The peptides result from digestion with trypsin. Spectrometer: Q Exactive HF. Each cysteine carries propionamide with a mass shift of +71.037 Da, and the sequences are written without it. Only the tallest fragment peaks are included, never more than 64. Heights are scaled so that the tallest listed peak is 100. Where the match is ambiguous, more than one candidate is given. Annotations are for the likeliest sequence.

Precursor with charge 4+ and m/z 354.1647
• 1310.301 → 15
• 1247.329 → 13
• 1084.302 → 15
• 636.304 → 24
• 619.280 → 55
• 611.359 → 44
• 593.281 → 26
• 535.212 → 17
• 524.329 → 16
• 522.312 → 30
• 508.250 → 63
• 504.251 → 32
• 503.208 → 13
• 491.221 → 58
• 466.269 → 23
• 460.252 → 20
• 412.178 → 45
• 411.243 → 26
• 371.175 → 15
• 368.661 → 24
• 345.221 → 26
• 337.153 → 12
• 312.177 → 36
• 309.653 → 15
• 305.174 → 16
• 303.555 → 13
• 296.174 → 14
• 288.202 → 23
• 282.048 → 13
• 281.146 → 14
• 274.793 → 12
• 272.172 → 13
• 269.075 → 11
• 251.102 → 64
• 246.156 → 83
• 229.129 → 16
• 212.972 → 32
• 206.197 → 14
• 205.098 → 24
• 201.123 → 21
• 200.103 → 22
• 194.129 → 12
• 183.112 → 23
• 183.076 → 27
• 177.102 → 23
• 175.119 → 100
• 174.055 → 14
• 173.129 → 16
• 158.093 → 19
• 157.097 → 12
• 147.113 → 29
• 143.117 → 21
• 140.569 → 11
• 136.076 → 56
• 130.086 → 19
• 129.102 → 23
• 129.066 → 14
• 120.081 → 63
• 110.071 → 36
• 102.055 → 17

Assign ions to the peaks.
y1 = 175.12 | y2 = 246.16 | y3 = 345.22 | y4 = 460.25 | b6++ = 368.66 | b7++ = 412.18 | b9++ = 535.21 | y1-NH3 = 158.09 | y2-NH3 = 229.13 | H immonium = 110.07

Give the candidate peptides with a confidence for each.
  HNISHM(+15.99)SMDVAR, probable, 95%
  HNISHMSM(+15.99)DVAR, outside chance, 5%
The fragments leave the site open.

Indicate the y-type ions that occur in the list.
y1, y2, y3 and y4.